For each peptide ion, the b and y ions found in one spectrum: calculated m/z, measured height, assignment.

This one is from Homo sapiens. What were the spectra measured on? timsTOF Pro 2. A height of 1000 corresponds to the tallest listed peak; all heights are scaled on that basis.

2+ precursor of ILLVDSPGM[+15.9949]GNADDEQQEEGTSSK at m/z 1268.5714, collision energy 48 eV
<pre>
321.177,548 (y3)
340.259,330 (b3)
422.225,690 (y4)
439.328,995 (b4)
479.246,741 (y5)
554.355,634 (b5)
608.289,817 (y6)
641.387,1000 (b6)
737.331,350 (y7)
865.390,381 (y8)
942.496,579 (b9)
993.448,208 (y9)
1237.518,543 (y11)
1352.545,457 (y12)
1543.694,381 (b15)
1671.753,411 (b16)
</pre>

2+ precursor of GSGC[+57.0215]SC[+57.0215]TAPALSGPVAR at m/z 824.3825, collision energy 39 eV
<pre>
442.277,445 (y4)
499.299,1000 (y5)
586.331,733 (y6)
699.415,644 (y7)
710.223,293 (b7)
781.260,602 (b8)
867.505,534 (y9)
878.313,513 (b9)
938.542,372 (y10)
949.350,476 (b10)
1039.589,644 (y11)
1062.434,665 (b11)
1149.466,654 (b12)
1286.652,445 (y13)
</pre>

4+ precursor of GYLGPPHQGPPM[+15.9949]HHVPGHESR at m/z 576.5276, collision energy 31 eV
<pre>
221.092,670 (b2)
459.731,746 (y8(2+))
551.277,276 (b11(2+))
585.274,520 (y5)
682.327,620 (y6)
781.395,365 (y7)
859.900,1000 (y15(2+))
918.454,351 (y8)
</pre>

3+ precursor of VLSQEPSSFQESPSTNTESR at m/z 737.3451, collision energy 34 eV
<pre>
428.250,867 (b4)
557.293,474 (b5)
606.284,1000 (y5)
618.279,566 (y11(2+))
741.378,699 (b7)
794.364,526 (y7)
827.371,729 (y15(2+))
891.417,798 (y8)
975.478,653 (b9)
978.449,613 (y9)
1107.491,486 (y10)
</pre>

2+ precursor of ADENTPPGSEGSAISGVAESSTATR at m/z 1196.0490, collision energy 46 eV
<pre>
276.167,784 (y2)
531.205,876 (b5)
535.283,753 (y5)
622.315,1000 (y6)
628.257,525 (b6)
751.358,271 (y7)
822.395,414 (y8)
869.364,549 (b9)
1065.517,729 (y11)
1569.703,512 (b17)
</pre>

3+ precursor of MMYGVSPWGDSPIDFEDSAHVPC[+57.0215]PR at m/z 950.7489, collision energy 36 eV
<pre>
426.152,627 (b3)
462.229,683 (y8(2+))
483.173,172 (b4)
529.255,370 (y4)
582.241,926 (b5)
669.273,440 (b6)
765.382,539 (y6)
820.380,394 (y14(2+))
836.420,440 (y7)
863.896,405 (y15(2+))
923.452,507 (y8)
952.406,1000 (b8)
1042.960,514 (y18(2+))
1091.487,528 (y19(2+))
1135.003,345 (y20(2+))
1184.537,503 (y21(2+))
</pre>